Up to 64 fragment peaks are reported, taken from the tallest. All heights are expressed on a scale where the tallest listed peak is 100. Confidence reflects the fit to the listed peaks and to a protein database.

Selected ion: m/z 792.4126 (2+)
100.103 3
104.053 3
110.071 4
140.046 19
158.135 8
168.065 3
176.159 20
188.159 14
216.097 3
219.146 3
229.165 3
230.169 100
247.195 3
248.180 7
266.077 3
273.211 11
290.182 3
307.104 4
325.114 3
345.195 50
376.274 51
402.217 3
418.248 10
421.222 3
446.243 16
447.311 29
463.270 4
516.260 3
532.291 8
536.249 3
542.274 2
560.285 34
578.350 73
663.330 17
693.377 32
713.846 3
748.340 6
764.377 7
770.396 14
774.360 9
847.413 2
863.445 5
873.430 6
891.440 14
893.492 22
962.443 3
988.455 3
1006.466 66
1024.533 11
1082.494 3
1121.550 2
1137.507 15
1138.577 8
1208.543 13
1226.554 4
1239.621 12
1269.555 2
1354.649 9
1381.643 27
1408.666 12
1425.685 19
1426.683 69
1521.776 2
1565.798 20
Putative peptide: [+229.1629]-DTNMTVDMAK[+229.1629] 0.99
Molecular formula: C60[13C]8H116N14[15N]2O22S2
Calculated monoisotopic mass: 1582.8101 Da
Cleavages seen: 8 of 9
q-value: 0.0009
Source protein: Annexin (NEMVEDRAFT_v1g195888, A7T6G0)
Residues: 135-144
Species: Nematostella vectensis
Neutral mass: 1582.811 Da
Order not shown by the fragments: T5-V6
Peaks accounted for: {"104.05": "imm(M)", "216.10": "int TN", "230.17": "intact tag", "345.20": "b1", "376.27": "y1", "418.25": "a2", "446.24": "b2", "447.31": "y2", "532.29": "a3", "542.27": "b3-H2O", "560.29": "b3", "578.35": "y3", "693.38": "y4", "774.36": "b5-H2O", "863.45": "a6", "873.43": "b6-H2O", "891.44": "b6", "893.49": "y6", "988.46": "b7-H2O", "1006.47": "b7", "1024.53": "y7", "1121.55": "y8-NH3", "1137.51": "b8", "1138.58": "y8", "1208.54": "b9", "1239.62": "y9"}

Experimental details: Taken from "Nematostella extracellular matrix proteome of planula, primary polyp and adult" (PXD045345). Sample origin: Nematostella vectensis. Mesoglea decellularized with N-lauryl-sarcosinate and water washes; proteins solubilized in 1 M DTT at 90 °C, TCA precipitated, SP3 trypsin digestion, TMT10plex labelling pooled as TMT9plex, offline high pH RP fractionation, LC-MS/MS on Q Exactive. Experimental condition: material: decellularized mesoglea (extracellular matrix). The protein sample was treated with trypsin for digestion. Instrument: Q Exactive.